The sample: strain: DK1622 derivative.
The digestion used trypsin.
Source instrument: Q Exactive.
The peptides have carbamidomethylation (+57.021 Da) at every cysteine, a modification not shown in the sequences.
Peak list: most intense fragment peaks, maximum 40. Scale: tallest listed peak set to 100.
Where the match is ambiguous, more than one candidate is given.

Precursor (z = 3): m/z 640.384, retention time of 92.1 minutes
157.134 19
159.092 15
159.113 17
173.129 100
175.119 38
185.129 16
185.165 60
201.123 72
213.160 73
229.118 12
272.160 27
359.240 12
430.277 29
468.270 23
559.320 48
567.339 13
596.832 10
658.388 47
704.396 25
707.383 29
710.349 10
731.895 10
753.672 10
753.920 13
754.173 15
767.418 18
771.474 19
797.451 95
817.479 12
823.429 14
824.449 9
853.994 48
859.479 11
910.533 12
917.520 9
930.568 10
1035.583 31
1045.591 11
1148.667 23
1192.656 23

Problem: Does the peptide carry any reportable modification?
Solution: No, nothing to report.

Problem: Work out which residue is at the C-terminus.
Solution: Arginine [R].

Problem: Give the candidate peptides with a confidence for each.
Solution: VLIPRPETELLVEAALR
Assignment confidence: confident

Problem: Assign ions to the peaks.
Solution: y1 +R (175.119) | y3 +AL (359.240) | y4 +A (430.277) | y5 +E (559.320) | y6 +V (658.388) | y7 +L (771.474) | y14++ (797.451) | y15++ +I (853.994) | y16++ +L (910.533) | b2 +VL (213.160) | b9 (1035.583) | b10 +L (1148.667) | a2 (185.165) | int(AL-CO) (157.134) | int(AL) (185.129) | int(VE-CO) (201.123) | int(VE) (229.118) | int(PRPETE) (710.349)

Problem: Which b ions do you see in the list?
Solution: b2, b9 and b10.

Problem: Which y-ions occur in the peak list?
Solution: y1, y3, y4, y5, y6, y7, y14, y15 and y16.